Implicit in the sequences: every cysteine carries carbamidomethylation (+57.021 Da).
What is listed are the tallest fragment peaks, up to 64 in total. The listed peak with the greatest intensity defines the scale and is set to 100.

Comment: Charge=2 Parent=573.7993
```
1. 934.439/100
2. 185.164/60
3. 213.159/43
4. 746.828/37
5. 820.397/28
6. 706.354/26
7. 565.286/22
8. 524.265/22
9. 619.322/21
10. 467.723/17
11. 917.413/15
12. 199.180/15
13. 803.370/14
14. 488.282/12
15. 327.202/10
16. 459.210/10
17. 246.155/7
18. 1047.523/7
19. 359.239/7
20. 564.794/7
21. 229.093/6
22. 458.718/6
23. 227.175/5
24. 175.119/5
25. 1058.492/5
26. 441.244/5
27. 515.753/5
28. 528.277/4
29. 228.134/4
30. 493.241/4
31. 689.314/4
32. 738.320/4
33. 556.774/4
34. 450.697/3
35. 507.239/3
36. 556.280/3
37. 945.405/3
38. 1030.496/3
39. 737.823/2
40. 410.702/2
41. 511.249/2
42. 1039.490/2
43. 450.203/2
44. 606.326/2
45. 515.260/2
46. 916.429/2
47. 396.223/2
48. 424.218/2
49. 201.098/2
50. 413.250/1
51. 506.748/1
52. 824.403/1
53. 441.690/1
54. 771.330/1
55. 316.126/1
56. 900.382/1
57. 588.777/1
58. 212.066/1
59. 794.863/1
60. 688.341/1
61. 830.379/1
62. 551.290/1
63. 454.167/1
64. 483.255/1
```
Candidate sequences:
1) VLNNSMELAR (confident)
Modified residues: none | Formula: C47H83N15O16S | Precursor error: -2.0 ppm | Explained intensity: 81% | Residues the ladder does not order: none
Interpreted peaks:
  934.439 y8
  185.164 a2
  213.159 b2
  820.397 y7
  706.354 y6
  565.286 prec-NH3²⁺
  524.265 y9²⁺
  619.322 y5
  467.723 y8²⁺
  917.413 y8-NH3
  803.370 y7-NH3
  488.282 y4
  327.202 b3
  459.210 y8-NH3²⁺
  246.155 y2
  1047.523 y9
  359.239 y3
  564.794 prec-H2O²⁺
  229.093 NN internal
  458.718 y8-H2O²⁺
  175.119 y1
  441.244 b4
  515.753 y9-NH3²⁺
  528.277 b5
  228.134 LN internal
  1030.496 y9-NH3
  410.702 y7²⁺
  511.249 b5-NH3
  515.260 y9-H2O²⁺
  916.429 y8-H2O
  424.218 b4-NH3
  201.098 NN-CO internal
  413.250 a4
  771.330 b7-NH3
  316.126 NNS internal
  688.341 y6-H2O

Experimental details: Experimental condition: run type: standard. Fragmentation | HCD. Origin: chemical peptide synthesis.